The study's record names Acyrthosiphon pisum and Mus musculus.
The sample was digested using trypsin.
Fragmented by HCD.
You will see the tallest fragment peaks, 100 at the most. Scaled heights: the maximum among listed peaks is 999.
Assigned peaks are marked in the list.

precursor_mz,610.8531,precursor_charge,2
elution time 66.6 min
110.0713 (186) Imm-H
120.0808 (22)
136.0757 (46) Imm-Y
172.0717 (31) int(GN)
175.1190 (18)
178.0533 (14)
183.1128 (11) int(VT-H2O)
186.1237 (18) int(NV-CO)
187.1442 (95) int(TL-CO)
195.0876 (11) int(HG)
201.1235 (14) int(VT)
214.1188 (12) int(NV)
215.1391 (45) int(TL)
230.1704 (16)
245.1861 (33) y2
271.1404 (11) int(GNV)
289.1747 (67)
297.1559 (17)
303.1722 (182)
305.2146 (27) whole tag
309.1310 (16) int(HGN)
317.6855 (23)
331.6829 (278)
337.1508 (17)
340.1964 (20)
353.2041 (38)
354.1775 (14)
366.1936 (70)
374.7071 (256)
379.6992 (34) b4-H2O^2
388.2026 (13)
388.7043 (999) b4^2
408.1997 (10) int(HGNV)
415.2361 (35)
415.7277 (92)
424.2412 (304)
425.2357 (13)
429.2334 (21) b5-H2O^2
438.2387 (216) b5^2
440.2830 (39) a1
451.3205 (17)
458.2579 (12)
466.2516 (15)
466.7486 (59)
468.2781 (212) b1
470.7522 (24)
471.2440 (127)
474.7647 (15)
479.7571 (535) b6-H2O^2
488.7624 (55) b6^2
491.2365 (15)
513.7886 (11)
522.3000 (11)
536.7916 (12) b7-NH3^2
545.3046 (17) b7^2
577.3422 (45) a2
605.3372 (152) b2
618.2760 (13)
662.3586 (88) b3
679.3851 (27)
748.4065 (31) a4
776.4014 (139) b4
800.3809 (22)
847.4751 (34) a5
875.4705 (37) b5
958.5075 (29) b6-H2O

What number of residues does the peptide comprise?
It has 8 residues.

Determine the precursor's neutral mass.
1219.692 Da = 2 × (m/z − 1.00728).

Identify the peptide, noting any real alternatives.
{"(+304.21)-YHGNVTLL": "firm, 99%"}

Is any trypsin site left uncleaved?
The peptide contains none.

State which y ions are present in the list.
y2.